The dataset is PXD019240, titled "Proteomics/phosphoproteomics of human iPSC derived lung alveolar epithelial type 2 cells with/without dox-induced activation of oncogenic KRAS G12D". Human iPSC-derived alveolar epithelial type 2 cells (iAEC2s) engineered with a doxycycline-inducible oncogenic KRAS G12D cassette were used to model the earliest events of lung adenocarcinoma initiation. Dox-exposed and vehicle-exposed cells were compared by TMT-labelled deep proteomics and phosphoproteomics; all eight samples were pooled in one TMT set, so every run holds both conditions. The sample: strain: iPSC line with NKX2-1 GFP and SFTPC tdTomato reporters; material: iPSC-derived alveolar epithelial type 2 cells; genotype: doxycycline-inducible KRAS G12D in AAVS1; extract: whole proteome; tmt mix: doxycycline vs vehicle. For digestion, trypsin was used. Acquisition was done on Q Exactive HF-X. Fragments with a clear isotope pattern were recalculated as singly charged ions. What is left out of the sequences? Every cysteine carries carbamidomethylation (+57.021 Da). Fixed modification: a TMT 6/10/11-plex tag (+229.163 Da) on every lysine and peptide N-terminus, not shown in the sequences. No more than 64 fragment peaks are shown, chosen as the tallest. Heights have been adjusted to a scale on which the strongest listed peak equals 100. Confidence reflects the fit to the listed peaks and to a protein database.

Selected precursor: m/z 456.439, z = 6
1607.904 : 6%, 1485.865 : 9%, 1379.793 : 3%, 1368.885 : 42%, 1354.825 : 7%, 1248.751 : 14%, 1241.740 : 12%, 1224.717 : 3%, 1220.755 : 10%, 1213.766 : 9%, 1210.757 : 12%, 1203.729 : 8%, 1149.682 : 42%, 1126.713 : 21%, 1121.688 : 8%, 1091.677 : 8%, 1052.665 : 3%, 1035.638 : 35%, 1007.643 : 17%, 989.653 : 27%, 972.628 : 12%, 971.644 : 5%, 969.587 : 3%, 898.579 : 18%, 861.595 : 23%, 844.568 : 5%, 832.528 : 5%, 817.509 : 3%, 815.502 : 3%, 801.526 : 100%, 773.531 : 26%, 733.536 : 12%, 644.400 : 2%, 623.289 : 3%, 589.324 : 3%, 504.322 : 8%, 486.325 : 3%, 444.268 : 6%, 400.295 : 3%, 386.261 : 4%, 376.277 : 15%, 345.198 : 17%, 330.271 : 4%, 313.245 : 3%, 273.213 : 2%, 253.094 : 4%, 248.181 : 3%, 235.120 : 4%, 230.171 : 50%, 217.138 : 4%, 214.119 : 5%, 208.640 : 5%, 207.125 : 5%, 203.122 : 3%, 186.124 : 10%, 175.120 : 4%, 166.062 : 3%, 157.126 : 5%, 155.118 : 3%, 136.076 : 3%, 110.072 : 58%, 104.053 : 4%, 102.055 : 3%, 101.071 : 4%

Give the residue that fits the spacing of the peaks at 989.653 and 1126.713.
They sit 137.060 apart, and that matches histidine (H) (residue mass 137.059).

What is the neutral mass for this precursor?
The neutral mass is 2732.590 Da, from (m/z − 1.00728) × 6.

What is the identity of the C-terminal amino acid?
K, lysine.

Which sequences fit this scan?
1. DVKPHNVMIDHQQKK, near certain

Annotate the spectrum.
801.53 is b3, 110.07 is imm H, 230.17 is whole tag, 1149.68 is b6, 1035.64 is b5, 989.65 is y4, 773.53 is a3, 861.60 is y3, 1126.71 is y5, 898.58 is b4, 345.20 is b1, 1007.64 is a5, 376.28 is y1, 1248.75 is b7, 1241.74 is y6, 733.54 is y2, 972.63 is y4-NH3, 186.12 is internal-NV-CO, 1220.76 is a7, 1485.87 is y8, 1121.69 is a6, 1354.83 is y7, 1607.90 is b10, 444.27 is b2, 844.57 is y3-NH3, 207.13 is internal-PH-CO, 214.12 is internal-NV, 971.64 is y4-H2O, 253.09 is internal-DH, 101.07 is imm Q, 235.12 is internal-PH, 104.05 is imm M, 1224.72 is y6-NH3, 1379.79 is b8, 486.33 is internal-QK

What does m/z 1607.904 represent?
It is b10 at m/z 1607.904: the first 10 residues (DVKPHNVMID), charge 1+.